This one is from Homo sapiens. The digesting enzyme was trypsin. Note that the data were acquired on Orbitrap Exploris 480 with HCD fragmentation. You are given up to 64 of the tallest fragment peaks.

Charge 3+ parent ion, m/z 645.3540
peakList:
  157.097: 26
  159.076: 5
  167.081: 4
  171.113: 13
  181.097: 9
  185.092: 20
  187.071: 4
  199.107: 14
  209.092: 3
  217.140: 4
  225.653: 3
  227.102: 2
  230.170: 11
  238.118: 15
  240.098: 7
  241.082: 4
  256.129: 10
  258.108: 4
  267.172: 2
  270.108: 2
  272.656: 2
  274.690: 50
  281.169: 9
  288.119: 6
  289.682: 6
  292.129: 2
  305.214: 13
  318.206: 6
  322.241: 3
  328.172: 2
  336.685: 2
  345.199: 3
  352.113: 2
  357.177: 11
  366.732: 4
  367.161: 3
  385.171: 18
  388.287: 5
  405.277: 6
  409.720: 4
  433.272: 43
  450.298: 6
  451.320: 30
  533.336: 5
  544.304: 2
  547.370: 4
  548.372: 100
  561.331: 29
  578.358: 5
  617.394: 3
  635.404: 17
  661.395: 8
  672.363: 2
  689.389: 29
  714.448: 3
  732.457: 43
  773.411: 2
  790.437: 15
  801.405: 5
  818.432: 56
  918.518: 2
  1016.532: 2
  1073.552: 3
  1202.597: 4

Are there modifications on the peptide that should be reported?
Yes, report a TMTpro tag on the N-terminus and a TMTpro tag on K12.

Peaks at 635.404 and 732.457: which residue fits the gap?
The gap comes to 97.053. The residue that fits is proline (P), residue mass 97.053.

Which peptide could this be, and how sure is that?
[+304.2071]-QQQEPTGEPSPK[+304.2071]
Confidence: 99%
Close rivals: -

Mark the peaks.
157.097 int PS-28
159.076 int TG
167.081 int PS-18
171.113 int PT-28
181.097 int PT-18
185.092 int PS
187.071 int GE
199.107 int PT
209.092 int EP-18
227.102 int EP
238.118 int PTG-18
240.098 int QE-18
256.129 int PTG
258.108 int QE
270.108 int TGE-18
274.690 y2^2
288.119 int TGE
305.214 tag ion
318.206 y3^2
366.732 y4^2
385.171 int EPTG
405.277 a1
433.272 b1
451.320 y1
533.336 a2
544.304 b2-17
548.372 y2
561.331 b2
617.394 y3-18
635.404 y3
661.395 a3
672.363 b3-17
689.389 b3
714.448 y4-18
732.457 y4
790.437 a4
801.405 b4-17
818.432 b4
918.518 y6
1016.532 b6
1073.552 b7
1202.597 b8